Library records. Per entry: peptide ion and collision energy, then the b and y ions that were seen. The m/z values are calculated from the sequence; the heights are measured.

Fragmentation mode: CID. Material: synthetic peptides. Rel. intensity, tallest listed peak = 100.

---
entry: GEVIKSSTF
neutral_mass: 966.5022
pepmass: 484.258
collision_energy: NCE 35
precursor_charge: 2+
peak_list:
- [166.086, 15, "y1"]
- [187.071, 38, "b2"]
- [264.163, 1, "b5++"]
- [267.134, 6, "y2"]
- [285.150, 1, "y5++"]
- [286.140, 50, "b3"]
- [351.195, 1, "b7++"]
- [354.166, 7, "y3"]
- [391.226, 53, "y7++"]
- [399.224, 35, "b4"]
- [441.198, 11, "y4"]
- [455.748, 2, "y8++"]
- [527.319, 7, "b5"]
- [569.293, 58, "y5"]
- [614.351, 2, "b6"]
- [682.377, 100, "y6"]
- [701.383, 5, "b7"]
- [781.445, 78, "y7"]
- [802.430, 35, "b8"]

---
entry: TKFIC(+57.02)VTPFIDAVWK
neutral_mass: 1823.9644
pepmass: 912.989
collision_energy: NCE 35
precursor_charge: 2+
peak_list:
- [333.192, 16, "y2"]
- [377.218, 14, "b3"]
- [432.261, 4, "y3"]
- [474.255, 3, "b8++"]
- [488.269, 2, "y8++"]
- [490.302, 22, "b4"]
- [503.298, 17, "y4"]
- [588.327, 4, "y10++"]
- [604.331, 6, "b10++"]
- [618.325, 13, "y5"]
- [650.333, 14, "b5"]
- [668.342, 7, "y11++"]
- [697.363, 9, "b12++"]
- [731.409, 15, "y6"]
- [746.897, 9, "b13++"]
- [749.401, 50, "b6"]
- [798.418, 11, "y13++"]
- [850.449, 68, "b7"]
- [862.466, 15, "y14++"]
- [878.477, 17, "y7"]
- [947.502, 2, "b8"]
- [975.530, 98, "y8"]
- [1076.578, 100, "y9"]
- [1175.646, 38, "y10"]
- [1207.654, 18, "b10"]
- [1322.681, 16, "b11"]
- [1335.677, 78, "y11"]
- [1393.718, 5, "b12"]
- [1448.761, 42, "y12"]
- [1492.787, 31, "b13"]
- [1595.829, 35, "y13"]
- [1678.866, 9, "b14"]
- [1723.924, 1, "y14"]

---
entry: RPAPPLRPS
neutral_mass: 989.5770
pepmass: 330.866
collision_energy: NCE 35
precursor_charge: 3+
peak_list:
- [106.050, 1, "y1"]
- [163.103, 1, "b3++"]
- [180.106, 1, "y3++"]
- [203.103, 2, "y2"]
- [211.629, 11, "b4++"]
- [254.161, 44, "b2"]
- [260.156, 4, "b5++"]
- [285.174, 8, "y5++"]
- [316.698, 2, "b6++"]
- [325.198, 15, "b3"]
- [333.700, 4, "y6++"]
- [359.204, 3, "y3"]
- [369.219, 100, "y7++"]
- [394.748, 2, "b7++"]
- [417.745, 1, "y8++"]
- [422.251, 5, "b4"]
- [443.275, 1, "b8++"]
- [472.288, 7, "y4"]
- [519.304, 1, "b5"]
- [569.341, 33, "y5"]
- [666.393, 1, "y6"]